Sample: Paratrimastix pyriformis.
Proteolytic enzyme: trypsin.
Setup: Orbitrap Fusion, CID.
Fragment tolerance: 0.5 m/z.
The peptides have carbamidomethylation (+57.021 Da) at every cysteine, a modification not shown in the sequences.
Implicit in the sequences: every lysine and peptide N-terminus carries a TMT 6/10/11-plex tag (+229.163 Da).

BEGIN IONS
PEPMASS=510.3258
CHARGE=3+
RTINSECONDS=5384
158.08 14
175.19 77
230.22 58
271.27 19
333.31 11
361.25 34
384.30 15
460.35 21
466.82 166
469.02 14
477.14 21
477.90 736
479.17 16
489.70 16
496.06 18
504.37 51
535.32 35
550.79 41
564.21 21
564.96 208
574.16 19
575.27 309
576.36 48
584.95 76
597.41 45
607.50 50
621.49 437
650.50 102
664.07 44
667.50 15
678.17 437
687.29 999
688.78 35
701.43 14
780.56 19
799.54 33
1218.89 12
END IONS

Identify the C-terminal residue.
R = arginine.

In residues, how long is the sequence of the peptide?
9 residues long.

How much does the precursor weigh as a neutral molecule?
1527.956 Da, found by subtracting 1.00728 from the m/z and multiplying the difference by 3.

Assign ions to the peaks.
175.19	y1 +R
597.41	y5
477.90	y6^2 +K
535.32	y7^2 +D
584.95	y8^2 +V
361.25	b1 +M
460.35	b2 +V
575.27	b3 +D
466.82	b4^2 +K
564.96	b6^2 +PV
621.49	b7^2 +L
678.17	b8^2 +L
504.37	precursor-H2O^3
576.36	b3 13C

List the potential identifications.
MVDKPVLLR, 0.99

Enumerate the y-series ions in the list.
y1, y5, y6, y7 and y8.